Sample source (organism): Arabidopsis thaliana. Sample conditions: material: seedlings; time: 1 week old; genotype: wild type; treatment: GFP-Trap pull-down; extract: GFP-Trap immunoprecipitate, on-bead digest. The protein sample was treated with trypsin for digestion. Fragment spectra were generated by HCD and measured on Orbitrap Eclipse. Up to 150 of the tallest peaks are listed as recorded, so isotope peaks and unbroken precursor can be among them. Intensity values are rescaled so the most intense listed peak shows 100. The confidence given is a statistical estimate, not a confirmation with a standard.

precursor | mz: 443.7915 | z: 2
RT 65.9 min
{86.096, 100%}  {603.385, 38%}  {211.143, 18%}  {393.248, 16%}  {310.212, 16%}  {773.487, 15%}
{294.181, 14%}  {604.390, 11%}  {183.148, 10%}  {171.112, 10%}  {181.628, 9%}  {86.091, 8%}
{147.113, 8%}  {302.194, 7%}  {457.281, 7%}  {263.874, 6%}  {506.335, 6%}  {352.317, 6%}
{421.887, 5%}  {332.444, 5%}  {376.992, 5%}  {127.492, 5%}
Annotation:
  147.113 y1 +K
  294.181 y2 +F
  393.248 y3 +V
  506.335 y4 +L
  603.385 y5 +P
  302.194 y5^2
  773.487 y7 +GL
  171.112 b2 +LG
  183.148 internal LP-CO
  211.143 internal LP
  310.212 internal PLV
  457.281 internal PLVF
  86.096 imm L/I
  604.390 y5 13C
Matches:
- LGLPLVFK (very high)
Modified residues: none | Formula: C45H75N9O9 | Precursor error: -0.4 ppm | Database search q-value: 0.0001